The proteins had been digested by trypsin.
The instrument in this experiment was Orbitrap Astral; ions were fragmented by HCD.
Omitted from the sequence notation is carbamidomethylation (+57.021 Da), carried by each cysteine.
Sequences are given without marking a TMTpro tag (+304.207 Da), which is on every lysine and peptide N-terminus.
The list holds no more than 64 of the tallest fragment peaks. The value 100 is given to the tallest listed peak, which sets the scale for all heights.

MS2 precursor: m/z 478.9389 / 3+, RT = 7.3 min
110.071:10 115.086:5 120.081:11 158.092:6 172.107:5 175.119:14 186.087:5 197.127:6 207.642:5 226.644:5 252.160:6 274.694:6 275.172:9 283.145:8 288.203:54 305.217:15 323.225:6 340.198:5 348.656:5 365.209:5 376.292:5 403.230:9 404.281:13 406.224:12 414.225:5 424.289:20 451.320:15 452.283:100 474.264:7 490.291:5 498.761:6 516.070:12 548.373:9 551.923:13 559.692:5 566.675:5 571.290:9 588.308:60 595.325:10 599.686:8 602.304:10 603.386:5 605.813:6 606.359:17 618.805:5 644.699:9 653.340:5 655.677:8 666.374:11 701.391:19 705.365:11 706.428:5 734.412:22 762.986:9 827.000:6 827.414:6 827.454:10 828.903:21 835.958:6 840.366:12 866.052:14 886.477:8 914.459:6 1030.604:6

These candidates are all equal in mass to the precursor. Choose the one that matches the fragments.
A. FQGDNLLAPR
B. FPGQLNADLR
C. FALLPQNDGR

Best fit: B
b and y ions matched in the spectrum: 3 for A, 10 for B and 2 for C.

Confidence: very strong
Fragment ions: 120.081 is immonium F, 158.092 is y1-NH3, 175.119 is y1, 186.087 is internal GQ, 288.203 is y2, 403.230 is y3, 406.224 is y7-H2O 2+, 424.289 is a1, 452.283 is b1, 474.264 is y4, 571.290 is y5-NH3, 588.308 is y5, 606.359 is b3, 701.391 is y6, 734.412 is b4, 886.477 is y8